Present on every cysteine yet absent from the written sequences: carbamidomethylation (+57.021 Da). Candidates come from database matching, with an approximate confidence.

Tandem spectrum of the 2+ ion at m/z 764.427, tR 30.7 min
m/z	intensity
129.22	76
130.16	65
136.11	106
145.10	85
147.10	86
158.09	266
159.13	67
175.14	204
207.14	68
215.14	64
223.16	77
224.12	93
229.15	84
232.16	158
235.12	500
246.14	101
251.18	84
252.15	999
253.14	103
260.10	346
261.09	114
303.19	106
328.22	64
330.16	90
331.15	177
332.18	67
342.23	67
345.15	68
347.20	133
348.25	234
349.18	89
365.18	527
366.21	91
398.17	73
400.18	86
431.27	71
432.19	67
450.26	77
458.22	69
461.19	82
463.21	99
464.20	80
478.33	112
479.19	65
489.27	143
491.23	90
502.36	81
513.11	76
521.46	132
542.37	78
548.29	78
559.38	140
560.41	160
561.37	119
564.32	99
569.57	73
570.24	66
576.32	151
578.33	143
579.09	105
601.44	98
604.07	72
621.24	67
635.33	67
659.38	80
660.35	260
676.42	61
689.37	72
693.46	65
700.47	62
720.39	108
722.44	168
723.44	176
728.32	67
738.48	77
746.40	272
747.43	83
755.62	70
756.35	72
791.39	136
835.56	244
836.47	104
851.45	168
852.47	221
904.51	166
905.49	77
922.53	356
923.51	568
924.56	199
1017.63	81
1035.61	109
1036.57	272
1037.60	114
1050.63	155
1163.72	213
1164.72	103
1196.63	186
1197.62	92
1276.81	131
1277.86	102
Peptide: NHLLTNPHNNIIK - almost certain
Modifications: none
Monoisotopic mass: 1526.8318 Da
Matched intensity: 35%
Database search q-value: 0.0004
Source protein: Uncharacterized protein (TB927.1.1200, Q4GZ99)
Location: 237-249
Assignments:
129.22 → y1-H2O
147.10 → y1
224.12 → a2
235.12 → b2-NH3
252.15 → b2
260.10 → y2
347.20 → b3-H2O
348.25 → b3-NH3
365.18 → b3
366.21 → b3 iso1
450.26 → a4
478.33 → b4
521.46 → b9++
601.44 → y5
676.42 → b6-NH3
693.46 → b6
738.48 → y6
755.62 → precursor-H2O++
835.56 → y7
836.47 → y7 iso1
1050.63 → y9
1163.72 → y10
1164.72 → y10 iso1
1276.81 → y11
1277.86 → y11 iso1

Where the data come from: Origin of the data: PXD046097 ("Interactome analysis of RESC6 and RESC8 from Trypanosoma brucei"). Sample from Trypanosoma brucei. The study asks how the organizer protein RESC14 shapes protein interactions within the RNA editing substrate binding complex in Trypanosoma brucei mitochondria. RESC6 and RESC8 were TurboID-tagged in a RESC14 RNAi background, biotinylated mitochondrial proteins were pulled down with streptavidin, and the parental 29-13 cells served as the negative control. The sample: strain: procyclic form 29-13; material: mitochondrial extract; extract: streptavidin pulldown of biotinylated proteins; genotype: RESC8-TurboID, RESC14 RNAi. The peptides come from proteins digested with trypsin. Which instrument and fragmentation? Orbitrap Fusion Lumos and HCD. Fragments were measured at unit resolution, so match them within 0.5 m/z.